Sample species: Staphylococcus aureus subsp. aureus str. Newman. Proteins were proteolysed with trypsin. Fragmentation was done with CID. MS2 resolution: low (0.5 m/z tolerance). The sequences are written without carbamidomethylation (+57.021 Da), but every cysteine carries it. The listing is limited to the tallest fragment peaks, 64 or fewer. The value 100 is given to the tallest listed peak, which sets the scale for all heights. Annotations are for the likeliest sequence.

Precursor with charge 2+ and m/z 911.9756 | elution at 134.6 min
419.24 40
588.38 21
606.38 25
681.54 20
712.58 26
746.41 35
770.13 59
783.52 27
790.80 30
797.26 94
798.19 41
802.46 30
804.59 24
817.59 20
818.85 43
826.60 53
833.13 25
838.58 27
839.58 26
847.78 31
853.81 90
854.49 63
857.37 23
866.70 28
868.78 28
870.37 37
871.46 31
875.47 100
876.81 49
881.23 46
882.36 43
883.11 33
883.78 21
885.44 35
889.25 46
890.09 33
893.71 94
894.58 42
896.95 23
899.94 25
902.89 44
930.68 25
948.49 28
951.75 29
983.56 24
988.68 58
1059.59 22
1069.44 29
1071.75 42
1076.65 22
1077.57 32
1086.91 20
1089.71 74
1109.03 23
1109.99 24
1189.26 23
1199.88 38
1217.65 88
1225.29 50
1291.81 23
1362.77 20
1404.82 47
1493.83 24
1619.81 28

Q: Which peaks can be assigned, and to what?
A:
- y4+, 419.24
- b5-H2O+, 588.38
- b5+, 606.38
- y7+, 746.41
- y14++, 797.26
- y8-H2O+, 857.37
- y8+, 875.47
- precursor-H2O++, 902.89
- b8+, 948.49
- y9+, 988.68
- b9-H2O+, 1059.59
- b9+, 1077.57
- y10+, 1089.71
- y11+, 1217.65
- b11+, 1291.81
- b12+, 1404.82
- y13+, 1493.83
- b14+, 1619.81

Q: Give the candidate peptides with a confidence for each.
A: TEVYLQTIEDVLSQGK
ID confidence: very strong

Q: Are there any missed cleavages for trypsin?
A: Count: 0.

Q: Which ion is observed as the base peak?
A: m/z 875.47 is y8+: the last 8 residues (EDVLSQGK), charge 1+.